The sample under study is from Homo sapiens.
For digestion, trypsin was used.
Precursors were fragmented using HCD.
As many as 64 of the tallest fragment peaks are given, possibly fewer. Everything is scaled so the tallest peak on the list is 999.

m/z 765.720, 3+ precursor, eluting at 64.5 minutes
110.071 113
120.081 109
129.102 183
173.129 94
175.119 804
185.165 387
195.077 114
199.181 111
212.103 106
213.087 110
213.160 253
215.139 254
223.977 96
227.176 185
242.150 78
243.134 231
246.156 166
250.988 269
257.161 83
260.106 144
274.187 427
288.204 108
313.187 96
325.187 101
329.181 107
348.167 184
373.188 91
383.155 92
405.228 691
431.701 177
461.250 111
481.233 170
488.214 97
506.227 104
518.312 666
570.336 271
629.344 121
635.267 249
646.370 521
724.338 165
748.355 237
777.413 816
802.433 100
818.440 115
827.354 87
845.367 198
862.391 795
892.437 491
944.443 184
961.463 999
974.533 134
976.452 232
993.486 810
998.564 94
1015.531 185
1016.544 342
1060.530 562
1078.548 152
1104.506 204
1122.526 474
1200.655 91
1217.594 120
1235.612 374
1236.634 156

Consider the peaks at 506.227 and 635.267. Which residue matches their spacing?
The gap is 129.040, which matches glutamate (E), residue mass 129.043.

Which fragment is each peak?
- immonium F, 120.081
- y1, 175.119
- internal-VI-CO, 185.165
- internal-VI, 213.160
- internal-EL-CO, 215.139
- internal-QI, 242.150
- internal-EL, 243.134
- y2-NH3, 257.161
- internal-MQ, 260.106
- y2, 274.187
- internal-NVV, 313.187
- b3-H2O, 373.188
- y3, 405.228
- b7^2, 431.701
- b8^2, 481.233
- b4-H2O, 488.214
- b4, 506.227
- y4, 518.312
- y5-NH3, 629.344
- b5, 635.267
- y5, 646.370
- b6, 748.355
- y6, 777.413
- b7-NH3, 845.367
- b7, 862.391
- y7, 892.437
- b8-NH3, 944.443
- b8, 961.463
- y8-NH3, 976.452
- y8, 993.486
- b9, 1060.530
- y9, 1122.526
- y10-H2O, 1217.594
- y10, 1235.612

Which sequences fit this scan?
KDFDELNVVIETDMQIMVR
Assignment confidence: firm, 99%

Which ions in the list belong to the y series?
y1, y2, y3, y4, y5, y6, y7, y8, y9 and y10.

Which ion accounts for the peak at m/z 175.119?
The ion y1 accounts for m/z 175.119: the last residue (R), charge 1+.